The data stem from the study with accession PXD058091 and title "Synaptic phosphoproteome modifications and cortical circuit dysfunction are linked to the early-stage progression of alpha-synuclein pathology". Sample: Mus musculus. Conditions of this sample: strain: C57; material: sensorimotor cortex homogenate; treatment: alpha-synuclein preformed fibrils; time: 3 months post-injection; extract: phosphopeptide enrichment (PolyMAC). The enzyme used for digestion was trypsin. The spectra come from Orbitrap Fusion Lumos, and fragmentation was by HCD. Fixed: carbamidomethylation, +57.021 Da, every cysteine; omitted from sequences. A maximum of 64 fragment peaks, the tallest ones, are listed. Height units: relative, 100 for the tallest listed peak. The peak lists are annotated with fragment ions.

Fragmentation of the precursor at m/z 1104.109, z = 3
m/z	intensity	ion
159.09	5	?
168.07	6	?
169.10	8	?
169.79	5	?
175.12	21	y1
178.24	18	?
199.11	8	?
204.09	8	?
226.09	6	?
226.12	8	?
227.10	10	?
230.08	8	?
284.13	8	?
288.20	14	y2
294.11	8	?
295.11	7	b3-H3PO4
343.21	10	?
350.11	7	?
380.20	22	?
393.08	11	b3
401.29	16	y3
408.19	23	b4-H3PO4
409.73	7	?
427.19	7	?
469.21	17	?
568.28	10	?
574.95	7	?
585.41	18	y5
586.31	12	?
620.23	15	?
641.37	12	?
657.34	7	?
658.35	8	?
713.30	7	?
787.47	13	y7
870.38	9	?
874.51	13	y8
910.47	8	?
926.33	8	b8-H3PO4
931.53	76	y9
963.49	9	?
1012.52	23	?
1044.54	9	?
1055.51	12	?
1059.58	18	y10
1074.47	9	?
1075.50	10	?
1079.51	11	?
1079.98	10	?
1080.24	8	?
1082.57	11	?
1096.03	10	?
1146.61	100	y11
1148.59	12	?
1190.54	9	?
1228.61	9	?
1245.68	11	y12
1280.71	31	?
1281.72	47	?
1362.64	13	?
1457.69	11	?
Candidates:
- [Gln->pyro-Glu]-QNS[Phospho]LNDECCQS[Phospho]DLEDNVSQGSSDALLLR	0.90
Mods: cyclisation to pyroglutamate on the N-terminus, phosphorylation on S3 and phosphorylation on S11 | Theoretical neutral mass: 3309.2840 Da | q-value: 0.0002 | Precursor neutral mass: 3309.305 Da